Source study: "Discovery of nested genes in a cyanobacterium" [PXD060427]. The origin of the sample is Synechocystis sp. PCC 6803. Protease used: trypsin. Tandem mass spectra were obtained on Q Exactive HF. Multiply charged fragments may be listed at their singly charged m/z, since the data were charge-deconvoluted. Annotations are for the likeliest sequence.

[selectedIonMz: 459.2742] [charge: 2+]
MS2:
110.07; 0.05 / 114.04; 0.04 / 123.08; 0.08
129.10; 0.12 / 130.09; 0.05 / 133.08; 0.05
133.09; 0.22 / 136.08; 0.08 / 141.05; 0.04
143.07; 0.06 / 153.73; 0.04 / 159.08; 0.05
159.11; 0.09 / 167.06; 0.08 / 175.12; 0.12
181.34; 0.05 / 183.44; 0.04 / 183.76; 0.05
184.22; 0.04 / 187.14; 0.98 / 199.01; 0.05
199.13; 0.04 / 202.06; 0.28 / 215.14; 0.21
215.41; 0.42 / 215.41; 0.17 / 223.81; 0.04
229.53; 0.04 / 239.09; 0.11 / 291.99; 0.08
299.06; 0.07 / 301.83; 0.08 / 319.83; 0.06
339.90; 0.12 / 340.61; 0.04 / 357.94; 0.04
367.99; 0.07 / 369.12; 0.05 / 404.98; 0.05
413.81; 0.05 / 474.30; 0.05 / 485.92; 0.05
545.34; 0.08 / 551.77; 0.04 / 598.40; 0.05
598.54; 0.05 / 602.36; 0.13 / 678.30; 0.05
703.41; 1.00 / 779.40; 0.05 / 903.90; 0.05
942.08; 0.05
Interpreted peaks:
y(1) +R: 175.12
y(4) +IVS: 474.30
y(5) +A: 545.34
y(6) +G: 602.36
y(7) +T: 703.41
b(2) +TI: 215.14
a(2): 187.14
int(TG): 159.08
Possible sequences:
1. TITGAIVSR [very strong, 99%]
Mods: none | Precursor mass error: -0.4 ppm | Matched intensity: 43% | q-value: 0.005 | Species: Synechocystis sp. | Stretches of unproven order: T1-I2, I6-S8